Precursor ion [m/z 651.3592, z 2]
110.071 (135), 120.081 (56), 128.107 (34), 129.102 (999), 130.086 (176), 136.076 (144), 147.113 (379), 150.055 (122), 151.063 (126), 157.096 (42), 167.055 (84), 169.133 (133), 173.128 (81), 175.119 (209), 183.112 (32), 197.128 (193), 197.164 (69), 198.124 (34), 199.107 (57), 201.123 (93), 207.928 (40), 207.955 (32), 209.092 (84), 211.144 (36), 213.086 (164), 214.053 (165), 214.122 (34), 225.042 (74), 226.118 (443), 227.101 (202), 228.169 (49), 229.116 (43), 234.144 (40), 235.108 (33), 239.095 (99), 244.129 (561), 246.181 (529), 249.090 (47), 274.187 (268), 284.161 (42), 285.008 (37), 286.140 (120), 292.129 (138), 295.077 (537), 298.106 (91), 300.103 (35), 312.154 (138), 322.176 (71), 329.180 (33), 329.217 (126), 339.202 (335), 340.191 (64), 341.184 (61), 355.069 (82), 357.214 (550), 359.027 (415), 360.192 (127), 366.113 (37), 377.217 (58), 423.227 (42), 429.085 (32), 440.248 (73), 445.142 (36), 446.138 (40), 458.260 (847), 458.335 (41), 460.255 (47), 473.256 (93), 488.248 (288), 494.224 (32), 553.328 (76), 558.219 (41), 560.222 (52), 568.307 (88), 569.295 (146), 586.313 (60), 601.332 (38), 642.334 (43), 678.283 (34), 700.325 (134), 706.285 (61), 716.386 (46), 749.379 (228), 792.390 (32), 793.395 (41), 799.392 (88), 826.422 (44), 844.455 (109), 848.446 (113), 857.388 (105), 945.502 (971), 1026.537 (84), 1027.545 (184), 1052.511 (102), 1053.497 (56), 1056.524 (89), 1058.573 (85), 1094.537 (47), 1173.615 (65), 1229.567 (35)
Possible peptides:
#1 KDIPVYQPDVK | very strong, 99%
Modified residues: none | Molecular formula: C60H96N14O18 | Mass error: +0.9 ppm | Share of listed intensity explained: 65% | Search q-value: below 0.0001 | Order not shown by the fragments: P8-D9
Peaks accounted for:
| m/z | ion |
|---|---|
| 129.102 | y1-H2O |
| 130.086 | y1-NH3 |
| 136.076 | Imm-Y |
| 147.113 | y1 |
| 169.133 | internal PV-CO |
| 197.128 | internal PV |
| 201.123 | internal DI-CO |
| 211.144 | internal IP |
| 213.086 | internal PD |
| 226.118 | b2-H2O |
| 227.101 | b2-NH3 |
| 228.169 | y2-H2O |
| 229.116 | internal DI |
| 244.129 | b2 |
| 246.181 | y2 |
| 292.129 | internal YQ |
| 312.154 | internal PDV |
| 329.217 | a3 |
| 339.202 | b3-H2O |
| 340.191 | b3-NH3 |
| 357.214 | b3 |
| 360.192 | internal PVY |
| 440.248 | y4-H2O |
| 458.260 | y4 |
| 473.256 | y8++ |
| 488.248 | internal PVYQ |
| 553.328 | b5 |
| 568.307 | y5-H2O |
| 569.295 | y5-NH3 |
| 586.313 | y5 |
| 700.325 | internal PVYQPD |
| 716.386 | b6 |
| 749.379 | y6 |
| 844.455 | b7 |
| 848.446 | y7 |
| 945.502 | y8 |
| 1056.524 | b9 |
| 1058.573 | y9 |
| 1173.615 | y10 |

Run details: Digestion of the proteins employed trypsin. MS instrument: Q Exactive | fragmentation: HCD.